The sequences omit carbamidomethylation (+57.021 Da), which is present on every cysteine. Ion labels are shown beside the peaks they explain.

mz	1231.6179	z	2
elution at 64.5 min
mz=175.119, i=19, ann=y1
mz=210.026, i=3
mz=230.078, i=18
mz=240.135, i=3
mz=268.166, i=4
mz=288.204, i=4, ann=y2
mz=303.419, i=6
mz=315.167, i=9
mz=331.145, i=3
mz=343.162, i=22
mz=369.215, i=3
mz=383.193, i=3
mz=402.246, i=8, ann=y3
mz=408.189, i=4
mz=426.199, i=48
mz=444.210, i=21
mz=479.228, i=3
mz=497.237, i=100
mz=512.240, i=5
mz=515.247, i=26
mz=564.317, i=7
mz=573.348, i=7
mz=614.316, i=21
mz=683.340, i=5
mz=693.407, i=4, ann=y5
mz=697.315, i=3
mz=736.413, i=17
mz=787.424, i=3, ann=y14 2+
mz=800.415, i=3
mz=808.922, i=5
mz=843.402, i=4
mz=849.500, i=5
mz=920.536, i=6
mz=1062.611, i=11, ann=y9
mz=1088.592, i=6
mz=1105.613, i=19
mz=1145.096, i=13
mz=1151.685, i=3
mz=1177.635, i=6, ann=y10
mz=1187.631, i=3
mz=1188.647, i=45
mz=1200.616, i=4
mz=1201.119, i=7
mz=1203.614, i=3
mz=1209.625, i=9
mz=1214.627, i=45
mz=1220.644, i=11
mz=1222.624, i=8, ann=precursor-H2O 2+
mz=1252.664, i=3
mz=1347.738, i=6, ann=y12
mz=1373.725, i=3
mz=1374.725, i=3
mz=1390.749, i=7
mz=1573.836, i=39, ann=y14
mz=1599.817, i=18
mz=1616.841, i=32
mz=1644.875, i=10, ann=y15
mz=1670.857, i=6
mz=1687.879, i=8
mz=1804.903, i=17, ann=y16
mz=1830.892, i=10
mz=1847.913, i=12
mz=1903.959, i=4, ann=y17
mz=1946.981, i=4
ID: SDALTAVCAPEGIDGQAIYKNLR - 0.90
PTMs: only the fixed ones; Calculated mass: 2461.2271 Da; Precursor error: -2.4 ppm; From protein: Soluble hydrogenase, small subunit (NITINOP_2642, A0A0S4KWQ8); Position in protein: 292-314; Species: Candidatus Nitrospira; Measured neutral mass: 2461.221 Da; Termini: one end was not made by the enzyme

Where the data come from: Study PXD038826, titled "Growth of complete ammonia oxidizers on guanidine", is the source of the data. Material from Candidatus Nitrospira inopinata was analysed. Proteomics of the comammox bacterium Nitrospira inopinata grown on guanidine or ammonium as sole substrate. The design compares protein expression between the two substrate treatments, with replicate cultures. The protease used was trypsin. Instrument used: Q Exactive HF. Fragmentation used: HCD.